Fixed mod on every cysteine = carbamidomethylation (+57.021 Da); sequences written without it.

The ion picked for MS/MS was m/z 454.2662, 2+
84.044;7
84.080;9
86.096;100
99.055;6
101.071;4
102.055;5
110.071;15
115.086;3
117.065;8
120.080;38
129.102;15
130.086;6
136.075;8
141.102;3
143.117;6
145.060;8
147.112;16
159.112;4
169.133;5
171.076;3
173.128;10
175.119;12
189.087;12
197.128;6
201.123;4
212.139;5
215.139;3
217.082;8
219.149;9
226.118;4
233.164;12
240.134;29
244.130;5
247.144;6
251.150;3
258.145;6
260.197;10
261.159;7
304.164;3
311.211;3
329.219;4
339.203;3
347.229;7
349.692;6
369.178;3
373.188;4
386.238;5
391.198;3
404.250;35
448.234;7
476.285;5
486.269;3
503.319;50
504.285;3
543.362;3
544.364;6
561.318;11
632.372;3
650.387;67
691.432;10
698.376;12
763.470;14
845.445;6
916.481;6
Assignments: 147.112 = y1, 260.197 = y2, 347.229 = y3, 404.250 = y4, 503.319 = y5, 650.387 = y6, 763.470 = y7, 145.060 = b2, 258.145 = b3, 504.285 = b5, 129.102 = y1-H2O, 130.086 = y1-NH3, 329.219 = y3-H2O, 386.238 = y4-H2O, 632.372 = y6-H2O, 240.134 = b3-H2O, 486.269 = b5-H2O, 117.065 = a2, 476.285 = a5, 173.128 = int(SL-CO), 201.123 = int(SL), 219.149 = int(FV-CO), 226.118 = int(VGS-H2O), 233.164 = int(LF-CO), 244.130 = int(VGS), 247.144 = int(FV), 261.159 = int(LF), 304.164 = int(FVG), 391.198 = int(FVGS), 84.080 = Imm-K-NH3, 86.096 = Imm-L/I, 120.080 = Imm-F
Call: GSLFVGSLK
Estimated probability: 99%
Formula: C42H70N10O12
Precursor mass error: +0.4 ppm
Explained intensity: 72%
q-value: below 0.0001
Taxon: Toxoplasma gondii
Measured neutral mass: 906.518 Da
Order taken from the database: G1-S2

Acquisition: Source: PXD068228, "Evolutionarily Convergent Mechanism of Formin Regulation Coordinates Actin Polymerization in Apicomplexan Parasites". Species of origin: Toxoplasma gondii ME49. Recorded for this sample: strain: ME49; extract: in-gel tryptic digest. Protease for the digest: trypsin. Acquisition instrument: Orbitrap Eclipse.